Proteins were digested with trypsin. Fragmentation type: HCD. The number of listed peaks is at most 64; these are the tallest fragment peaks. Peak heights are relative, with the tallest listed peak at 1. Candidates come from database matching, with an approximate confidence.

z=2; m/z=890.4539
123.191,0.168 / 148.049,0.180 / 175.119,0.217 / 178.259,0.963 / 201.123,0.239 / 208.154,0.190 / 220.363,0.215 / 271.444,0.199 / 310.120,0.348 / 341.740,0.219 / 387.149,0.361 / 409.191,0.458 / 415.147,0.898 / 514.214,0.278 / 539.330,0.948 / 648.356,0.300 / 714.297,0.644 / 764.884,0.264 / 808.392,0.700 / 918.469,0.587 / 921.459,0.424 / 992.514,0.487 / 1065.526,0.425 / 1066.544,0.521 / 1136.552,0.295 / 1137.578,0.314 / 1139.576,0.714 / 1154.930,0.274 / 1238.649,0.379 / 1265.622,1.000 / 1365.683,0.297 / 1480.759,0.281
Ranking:
1. AVEAGNVFAIGDVTNFR	0.90
Monoisotopic mass: 1778.8951 Da; Precursor mass error: -1.1 ppm; Share of listed intensity explained: 20%; Cleavages seen: 6 of 16; Stretches of unproven order: A1-E3, A4-N6, A9-I10, G11-F16
Peaks accounted for:
ion	m/z
y1	175.119
y7	808.392
y9	992.514
y10	1139.576
y11	1238.649
y14	1480.759